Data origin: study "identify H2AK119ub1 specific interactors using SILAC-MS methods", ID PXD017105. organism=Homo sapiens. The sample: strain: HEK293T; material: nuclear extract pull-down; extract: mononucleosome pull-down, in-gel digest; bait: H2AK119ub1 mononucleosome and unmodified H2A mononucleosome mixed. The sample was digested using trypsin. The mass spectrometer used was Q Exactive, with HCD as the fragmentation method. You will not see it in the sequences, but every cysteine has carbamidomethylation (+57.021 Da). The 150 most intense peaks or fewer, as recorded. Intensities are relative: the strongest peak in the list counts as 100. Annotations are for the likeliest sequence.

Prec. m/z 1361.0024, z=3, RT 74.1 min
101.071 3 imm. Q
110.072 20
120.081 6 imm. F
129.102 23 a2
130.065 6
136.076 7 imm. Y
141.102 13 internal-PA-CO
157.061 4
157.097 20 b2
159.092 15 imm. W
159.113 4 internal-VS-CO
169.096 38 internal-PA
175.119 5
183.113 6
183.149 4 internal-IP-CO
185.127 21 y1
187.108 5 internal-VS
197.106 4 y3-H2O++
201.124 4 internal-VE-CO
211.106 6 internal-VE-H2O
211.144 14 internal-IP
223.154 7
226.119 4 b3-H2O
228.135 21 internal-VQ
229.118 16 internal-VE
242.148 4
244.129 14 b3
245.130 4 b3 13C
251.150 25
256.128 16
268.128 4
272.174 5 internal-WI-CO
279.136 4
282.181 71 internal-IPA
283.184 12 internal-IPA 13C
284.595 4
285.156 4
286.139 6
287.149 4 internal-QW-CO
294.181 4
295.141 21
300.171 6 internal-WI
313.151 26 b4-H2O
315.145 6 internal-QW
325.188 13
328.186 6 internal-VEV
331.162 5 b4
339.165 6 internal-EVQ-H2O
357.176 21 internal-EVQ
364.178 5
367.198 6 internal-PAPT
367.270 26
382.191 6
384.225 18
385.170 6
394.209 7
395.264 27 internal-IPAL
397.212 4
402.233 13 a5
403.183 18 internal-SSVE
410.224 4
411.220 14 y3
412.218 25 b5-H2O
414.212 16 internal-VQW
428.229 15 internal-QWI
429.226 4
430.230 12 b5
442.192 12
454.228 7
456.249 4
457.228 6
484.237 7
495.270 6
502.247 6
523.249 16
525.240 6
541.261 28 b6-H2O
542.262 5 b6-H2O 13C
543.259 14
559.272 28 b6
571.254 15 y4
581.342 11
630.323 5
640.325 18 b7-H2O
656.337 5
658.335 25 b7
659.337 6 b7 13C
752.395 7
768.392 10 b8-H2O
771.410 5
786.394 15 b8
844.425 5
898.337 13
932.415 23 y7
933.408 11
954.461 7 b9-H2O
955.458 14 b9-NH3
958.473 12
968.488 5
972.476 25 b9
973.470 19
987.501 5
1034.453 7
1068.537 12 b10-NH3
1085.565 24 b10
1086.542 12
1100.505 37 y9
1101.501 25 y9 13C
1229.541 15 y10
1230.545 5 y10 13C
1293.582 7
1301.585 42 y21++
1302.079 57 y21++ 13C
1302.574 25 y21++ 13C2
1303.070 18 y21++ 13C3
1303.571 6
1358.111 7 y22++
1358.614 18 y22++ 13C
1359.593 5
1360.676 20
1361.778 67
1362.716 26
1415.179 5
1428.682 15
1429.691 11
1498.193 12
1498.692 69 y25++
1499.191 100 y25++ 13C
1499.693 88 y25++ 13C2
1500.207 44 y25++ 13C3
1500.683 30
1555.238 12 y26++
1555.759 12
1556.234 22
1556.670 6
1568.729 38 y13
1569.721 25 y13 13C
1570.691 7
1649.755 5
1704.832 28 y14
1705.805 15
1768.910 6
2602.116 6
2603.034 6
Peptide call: GVSSVEVQWIPALLPSYCQFDK(+8)PLEEPAPTYCPER(+10)
Certainty: 0.98
Modified residues: a heavy SILAC label on K22 and a heavy SILAC label on R35; Chemical formula: C172[13C]12H276N38[15N]6O56S2; Monoisotopic mass: 4079.9768 Da; Bonds covered: 19 of 34; Protein match: Probable ATP-dependent RNA helicase DHX37 (DHX37, Q8IY37); Protein positions: 995-1029; Species: Homo sapiens; Measured neutral mass: 4079.985 Da; Order not shown by the fragments: G1-V2, P11-L13, P15-D21, P23-E25, P27-A28, P29-Y31, P33-E34